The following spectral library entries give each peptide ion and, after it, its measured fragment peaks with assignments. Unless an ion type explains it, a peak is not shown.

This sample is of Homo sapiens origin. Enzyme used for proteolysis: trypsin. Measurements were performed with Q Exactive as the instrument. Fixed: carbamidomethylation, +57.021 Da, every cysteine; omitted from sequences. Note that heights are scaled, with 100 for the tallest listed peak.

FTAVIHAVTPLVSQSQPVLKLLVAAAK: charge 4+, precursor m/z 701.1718
120.081 2 Imm-F
211.144 2 internal-PL
216.098 3 internal-SQ
221.128 3 a2
302.148 2 b3-H2O
310.212 2 internal-PLV
360.224 3 y4
419.229 2 b4
421.255 2 internal-AVIH
459.292 3 y5
572.376 4 y6
685.461 8 y7
712.411 3 a7
722.392 4 b7-H2O
740.405 18 b7
811.478 2 a8
813.557 11 y8
821.459 2 b8-H2O
839.475 17 b8
883.045 4 y17^2
922.514 21 b9-H2O
926.640 14 y9
940.525 25 b9
1019.563 2 b10-H2O
1037.577 5 b10
1122.761 100 y11
1150.661 27 b11
1250.809 5 y12
1337.851 15 y13
1448.890 8 y14-NH3
1465.910 5 y14
1535.919 3 y15-NH3
1552.940 30 y15
1652.011 15 y16
1862.146 10 y18
Reliability: 0.99